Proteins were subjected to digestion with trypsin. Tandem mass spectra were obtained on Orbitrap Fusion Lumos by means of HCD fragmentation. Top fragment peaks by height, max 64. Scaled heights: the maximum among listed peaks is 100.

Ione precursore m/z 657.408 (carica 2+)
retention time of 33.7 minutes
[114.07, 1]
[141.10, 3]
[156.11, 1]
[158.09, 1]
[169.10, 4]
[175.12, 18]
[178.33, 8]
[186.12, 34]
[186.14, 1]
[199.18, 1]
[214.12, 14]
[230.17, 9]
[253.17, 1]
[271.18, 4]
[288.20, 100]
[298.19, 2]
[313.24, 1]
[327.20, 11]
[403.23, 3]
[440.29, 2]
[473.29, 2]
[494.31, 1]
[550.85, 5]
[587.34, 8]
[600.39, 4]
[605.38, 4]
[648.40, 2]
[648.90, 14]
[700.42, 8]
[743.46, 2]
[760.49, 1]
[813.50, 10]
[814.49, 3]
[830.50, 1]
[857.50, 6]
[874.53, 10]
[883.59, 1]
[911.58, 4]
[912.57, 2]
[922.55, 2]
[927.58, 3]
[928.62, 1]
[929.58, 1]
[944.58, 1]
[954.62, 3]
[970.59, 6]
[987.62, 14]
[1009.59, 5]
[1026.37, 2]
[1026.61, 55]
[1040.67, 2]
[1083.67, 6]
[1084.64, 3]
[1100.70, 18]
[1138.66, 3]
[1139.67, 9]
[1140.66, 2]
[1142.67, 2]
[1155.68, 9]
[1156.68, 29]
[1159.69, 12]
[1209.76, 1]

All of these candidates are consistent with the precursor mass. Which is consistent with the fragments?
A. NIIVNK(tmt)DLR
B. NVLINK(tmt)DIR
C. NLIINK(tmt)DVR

B, NVLINK(tmt)DIR.

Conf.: almost certain
Interpreted peaks: 158.09: y1-NH3, 175.12: y1, 186.12: a2, 214.12: b2, 230.17: intact tag, 271.18: y2-NH3, 288.20: y2, 327.20: b3, 403.23: y3, 440.29: b4, 473.29: internal K(tmt)D, 494.31: y6²⁺, 550.85: y7²⁺, 587.34: internal NK(tmt)D, 600.39: y8²⁺, 648.40: prec-H2O²⁺, 648.90: prec-NH3²⁺, 700.42: internal INK(tmt)D, 743.46: y4-NH3, 760.49: y4, 857.50: y5-NH3, 874.53: y5, 883.59: a6, 911.58: b6, 970.59: y6-NH3, 987.62: y6, 1009.59: b7-NH3, 1026.61: b7, 1083.67: y7-NH3, 1100.70: y7